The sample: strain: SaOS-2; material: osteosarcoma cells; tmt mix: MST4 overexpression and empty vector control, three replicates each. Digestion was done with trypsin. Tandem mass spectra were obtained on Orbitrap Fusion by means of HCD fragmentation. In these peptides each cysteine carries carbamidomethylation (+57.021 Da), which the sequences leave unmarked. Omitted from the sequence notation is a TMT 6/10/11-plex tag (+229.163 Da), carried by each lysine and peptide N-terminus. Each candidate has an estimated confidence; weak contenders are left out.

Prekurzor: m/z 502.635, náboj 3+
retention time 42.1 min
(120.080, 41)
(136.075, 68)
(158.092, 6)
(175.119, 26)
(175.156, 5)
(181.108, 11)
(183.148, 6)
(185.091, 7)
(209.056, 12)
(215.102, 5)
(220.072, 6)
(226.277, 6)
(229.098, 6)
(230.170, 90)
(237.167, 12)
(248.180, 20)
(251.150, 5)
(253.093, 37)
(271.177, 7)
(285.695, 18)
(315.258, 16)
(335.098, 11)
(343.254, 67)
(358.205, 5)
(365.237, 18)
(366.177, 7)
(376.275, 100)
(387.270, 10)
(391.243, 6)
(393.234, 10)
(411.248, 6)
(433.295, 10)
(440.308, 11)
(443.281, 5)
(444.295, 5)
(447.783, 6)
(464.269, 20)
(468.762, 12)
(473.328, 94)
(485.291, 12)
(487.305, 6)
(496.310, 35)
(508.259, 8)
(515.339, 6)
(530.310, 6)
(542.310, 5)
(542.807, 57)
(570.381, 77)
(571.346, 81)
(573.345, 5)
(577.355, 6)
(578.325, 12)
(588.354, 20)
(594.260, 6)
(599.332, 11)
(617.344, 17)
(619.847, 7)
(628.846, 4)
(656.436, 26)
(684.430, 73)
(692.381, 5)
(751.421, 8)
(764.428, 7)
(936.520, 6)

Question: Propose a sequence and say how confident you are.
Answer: LPMLHDPPK (confidence 99%)

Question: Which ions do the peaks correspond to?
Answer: {"y1": 376.275, "y2": 473.328, "intact tag": 230.170, "b3": 571.346, "y3": 570.381, "b4": 684.430, "b1": 343.254, "HD internal": 253.093, "a4": 656.436, "y3^2+": 285.695, "a1": 315.258, "y2^2+": 237.167, "b6^2+": 468.762, "b2": 440.308, "LHD internal": 366.177, "PM internal": 229.098, "b6": 936.520, "b5^2+": 411.248, "LH internal": 251.150}

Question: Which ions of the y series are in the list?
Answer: y1, y2 and y3.

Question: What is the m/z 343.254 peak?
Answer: At m/z 343.254 the ion is b1, which denotes the first residue (L), charge 1+.